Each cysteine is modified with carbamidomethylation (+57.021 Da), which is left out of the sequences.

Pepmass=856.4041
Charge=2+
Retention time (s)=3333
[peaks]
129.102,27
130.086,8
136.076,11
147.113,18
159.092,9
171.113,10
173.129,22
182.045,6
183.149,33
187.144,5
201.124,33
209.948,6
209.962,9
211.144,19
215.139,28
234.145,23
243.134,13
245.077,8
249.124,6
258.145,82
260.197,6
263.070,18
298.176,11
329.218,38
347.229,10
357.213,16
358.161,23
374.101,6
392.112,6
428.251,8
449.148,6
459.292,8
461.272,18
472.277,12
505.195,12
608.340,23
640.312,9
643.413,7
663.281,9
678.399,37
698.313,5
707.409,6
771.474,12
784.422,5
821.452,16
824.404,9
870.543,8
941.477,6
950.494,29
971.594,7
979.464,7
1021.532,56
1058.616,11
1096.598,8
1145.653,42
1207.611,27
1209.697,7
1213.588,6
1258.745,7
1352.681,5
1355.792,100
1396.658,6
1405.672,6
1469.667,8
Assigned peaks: y1 = 147.113, y2 = 234.145, y3 = 347.229, y4 = 461.272, y5 = 608.340, y6 = 707.409, y7 = 821.452, y8 = 950.494, y9 = 1021.532, y10 = 1207.611, y12 = 1469.667, b2 = 243.134, b3 = 358.161, b4 = 505.195, y1-18 = 129.102, y1-17 = 130.086, y3-18 = 329.218, y12-64 = 1405.672, b6-64 = 698.313, a2 = 215.139, parent-64^2+ = 824.404, internal EDM(+15.99)-18 = 374.101, internal EDM(+15.99) = 392.112, internal DM(+15.99)W = 449.148, immonium W = 159.092
Interpretation: LEDM(+15.99)WAENVFNLSK
Certainty: secure
Formula: C76H114N18O25S | Precursor error: +0.8 ppm | Cleavages seen: 12 of 13 | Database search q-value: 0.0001 | From protein: Glutamate--ammonia ligase (glnN, P77970) | Residues: 28-41 | Measured neutral mass: 1710.794 Da | Order taken from the database: L1-E2

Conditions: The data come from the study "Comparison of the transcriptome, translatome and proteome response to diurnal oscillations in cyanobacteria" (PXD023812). organism=Synechocystis sp. PCC 6803 substr. GT-I. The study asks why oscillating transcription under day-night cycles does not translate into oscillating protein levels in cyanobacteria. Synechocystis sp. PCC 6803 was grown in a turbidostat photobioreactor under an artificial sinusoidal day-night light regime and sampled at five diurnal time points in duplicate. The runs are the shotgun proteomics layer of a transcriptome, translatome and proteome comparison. Sample details: strain: PCC 6803 substrain GT-I; material: cells; medium: BG-11; setting: turbidostat photobioreactor, artificial day-night light regime, 7% CO2. The proteins had been digested by trypsin. The spectra come from Q Exactive HF, and fragmentation was by HCD.